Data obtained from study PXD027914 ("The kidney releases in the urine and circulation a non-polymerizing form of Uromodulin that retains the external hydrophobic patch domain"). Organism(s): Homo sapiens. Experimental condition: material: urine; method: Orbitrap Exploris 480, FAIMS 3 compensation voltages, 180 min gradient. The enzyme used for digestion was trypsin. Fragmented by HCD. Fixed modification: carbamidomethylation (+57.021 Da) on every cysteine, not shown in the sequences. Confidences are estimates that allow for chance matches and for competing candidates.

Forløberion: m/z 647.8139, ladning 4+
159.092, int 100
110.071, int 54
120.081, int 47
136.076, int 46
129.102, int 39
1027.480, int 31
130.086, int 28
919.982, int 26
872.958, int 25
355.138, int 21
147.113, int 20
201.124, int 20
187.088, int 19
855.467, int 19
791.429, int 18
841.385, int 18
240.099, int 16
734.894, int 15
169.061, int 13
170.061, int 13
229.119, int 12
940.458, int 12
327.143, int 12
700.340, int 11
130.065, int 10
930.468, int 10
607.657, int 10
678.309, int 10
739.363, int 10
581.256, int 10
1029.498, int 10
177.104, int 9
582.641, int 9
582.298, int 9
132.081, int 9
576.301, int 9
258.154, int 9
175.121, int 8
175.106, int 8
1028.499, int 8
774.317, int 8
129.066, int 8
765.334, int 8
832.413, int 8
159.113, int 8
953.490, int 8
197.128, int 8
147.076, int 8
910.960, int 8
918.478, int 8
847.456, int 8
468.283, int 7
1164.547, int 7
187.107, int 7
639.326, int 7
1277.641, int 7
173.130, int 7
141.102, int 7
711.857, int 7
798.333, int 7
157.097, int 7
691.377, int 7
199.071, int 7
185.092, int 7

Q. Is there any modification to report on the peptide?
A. Modifications to report: none.

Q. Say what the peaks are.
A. 147.113 y1, 678.309 y5, 841.385 y6, 940.458 y7, 1027.480 y8, 1164.547 y9, 1277.641 y10, 639.326 y10(2+), 872.958 y14(2+), 582.298 y14(3+), 930.468 y15(2+), 739.363 y18(3+), 129.102 y1-18, 130.086 y1-17, 169.061 b2-18, 355.138 b3-18, 159.113 int(SV-28), 187.107 int(SV), 201.124 int(VE-28), 229.119 int(VE), 468.283 int(PKEI), 110.071 immonium H, 136.076 immonium Y, 159.092 immonium W

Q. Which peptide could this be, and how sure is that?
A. EGWVEQDPKEILHSVYECIEK
Confidence in the match: near certain, 99%